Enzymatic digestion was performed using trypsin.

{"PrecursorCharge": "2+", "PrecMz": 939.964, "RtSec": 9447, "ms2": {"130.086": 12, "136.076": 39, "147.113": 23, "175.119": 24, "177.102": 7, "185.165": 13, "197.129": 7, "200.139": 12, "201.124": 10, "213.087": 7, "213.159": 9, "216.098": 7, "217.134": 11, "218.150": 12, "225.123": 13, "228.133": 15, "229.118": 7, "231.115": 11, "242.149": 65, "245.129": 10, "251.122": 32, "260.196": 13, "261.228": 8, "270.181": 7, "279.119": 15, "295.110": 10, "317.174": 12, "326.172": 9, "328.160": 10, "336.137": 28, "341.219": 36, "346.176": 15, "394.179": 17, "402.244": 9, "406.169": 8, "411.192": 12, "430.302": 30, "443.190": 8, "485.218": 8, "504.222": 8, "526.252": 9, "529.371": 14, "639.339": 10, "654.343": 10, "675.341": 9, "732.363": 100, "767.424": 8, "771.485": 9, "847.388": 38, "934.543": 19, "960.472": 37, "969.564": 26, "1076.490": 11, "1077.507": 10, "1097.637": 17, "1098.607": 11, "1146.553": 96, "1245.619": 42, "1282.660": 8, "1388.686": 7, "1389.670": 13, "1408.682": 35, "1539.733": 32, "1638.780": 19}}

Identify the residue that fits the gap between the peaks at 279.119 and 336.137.
The distance between the peaks is 57.018, which fits the residue mass of glycine (G), 57.021.

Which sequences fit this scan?
MFGFNNAYYNQVGLLK
Confidence: secure, 99%

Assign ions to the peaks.
147.113 -> y1 | 260.196 -> y2 | 430.302 -> y4 | 529.371 -> y5 | 934.543 -> y8 | 279.119 -> b2 | 336.137 -> b3 | 130.086 -> y1-NH3 | 251.122 -> a2 | 270.181 -> internal VGL | 406.169 -> internal YNQ | 136.076 -> imm. Y